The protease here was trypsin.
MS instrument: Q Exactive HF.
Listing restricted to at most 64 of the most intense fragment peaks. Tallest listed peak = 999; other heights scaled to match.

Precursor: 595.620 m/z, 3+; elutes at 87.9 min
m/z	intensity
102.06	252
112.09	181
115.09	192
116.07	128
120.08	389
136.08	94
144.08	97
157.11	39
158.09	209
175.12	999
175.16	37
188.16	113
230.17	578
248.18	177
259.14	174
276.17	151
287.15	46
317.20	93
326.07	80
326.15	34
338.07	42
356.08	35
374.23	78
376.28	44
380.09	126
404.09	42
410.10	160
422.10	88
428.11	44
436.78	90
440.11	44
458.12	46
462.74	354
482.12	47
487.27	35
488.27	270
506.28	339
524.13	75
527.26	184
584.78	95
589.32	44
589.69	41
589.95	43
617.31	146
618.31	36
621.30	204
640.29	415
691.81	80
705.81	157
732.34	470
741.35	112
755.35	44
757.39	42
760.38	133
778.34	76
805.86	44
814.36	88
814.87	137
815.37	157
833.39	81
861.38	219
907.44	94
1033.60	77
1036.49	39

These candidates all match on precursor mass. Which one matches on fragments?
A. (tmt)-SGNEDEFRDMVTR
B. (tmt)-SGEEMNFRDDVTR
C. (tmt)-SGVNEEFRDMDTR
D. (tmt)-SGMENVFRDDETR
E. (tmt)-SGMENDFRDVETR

A
Count of matched b and y ions: 16 for A, 7 for B, 6 for C, 6 for D and 6 for E.

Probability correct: 0.99
Matched peaks: [(175.12, "y1 +R"), (276.17, "y2 +T"), (506.28, "y4 +MV"), (621.30, "y5 +D"), (462.74, "y7++ +FR"), (527.26, "y8++ +E"), (584.78, "y9++ +D"), (317.20, "b1 +(tmt)-S"), (374.23, "b2 +G"), (488.27, "b3 +N"), (617.31, "b4 +E"), (732.34, "b5 +D"), (861.38, "b6 +E"), (640.29, "b9++ +FRD"), (705.81, "b10++ +M"), (755.35, "b11++ +V"), (157.11, "y1-H2O"), (158.09, "y1-NH3"), (259.14, "y2-NH3"), (760.38, "y6-NH3"), (907.44, "y7-NH3"), (1036.49, "y8-NH3"), (589.32, "a4"), (833.39, "a6"), (102.06, "immonium E"), (112.09, "immonium R-NH3"), (120.08, "immonium F"), (230.17, "whole tag")]